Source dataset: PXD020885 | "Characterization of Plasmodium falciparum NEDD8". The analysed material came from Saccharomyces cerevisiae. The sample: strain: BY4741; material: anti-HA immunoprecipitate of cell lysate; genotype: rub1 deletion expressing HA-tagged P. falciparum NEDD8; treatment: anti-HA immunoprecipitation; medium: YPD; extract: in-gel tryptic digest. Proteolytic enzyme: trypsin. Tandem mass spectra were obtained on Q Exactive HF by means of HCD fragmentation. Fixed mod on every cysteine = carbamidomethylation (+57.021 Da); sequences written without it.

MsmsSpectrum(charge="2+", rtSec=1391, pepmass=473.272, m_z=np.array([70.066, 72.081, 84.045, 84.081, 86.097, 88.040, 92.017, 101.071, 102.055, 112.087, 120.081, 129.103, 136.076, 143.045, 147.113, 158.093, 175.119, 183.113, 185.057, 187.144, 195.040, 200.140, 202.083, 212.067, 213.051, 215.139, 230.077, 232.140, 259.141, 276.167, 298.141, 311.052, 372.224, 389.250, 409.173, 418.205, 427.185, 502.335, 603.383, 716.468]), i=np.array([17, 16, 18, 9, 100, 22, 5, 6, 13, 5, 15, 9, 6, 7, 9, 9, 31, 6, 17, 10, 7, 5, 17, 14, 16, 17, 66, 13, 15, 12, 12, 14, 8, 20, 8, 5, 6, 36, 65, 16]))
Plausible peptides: {"DNITLLTR": "secure"}
Mods: none; Formula: C40H72N12O14; Share of listed intensity explained: 69%; Backbone bonds with an ion: 6 of 7; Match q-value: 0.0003; Protein's organism: Saccharomyces cerevisiae; Neutral mass: 944.529 Da
Fragment matches:
86.097 imm. L/I
88.040 a1
112.087 imm. R-NH3
158.093 y1-NH3
175.119 y1
187.144 int. IT-CO
202.083 a2
212.067 b2-H2O
213.051 b2-NH3
215.139 int. IT
230.077 b2
259.141 y2-NH3
276.167 y2
372.224 y3-NH3
389.250 y3
427.185 b4-NH3
502.335 y4
603.383 y5
716.468 y6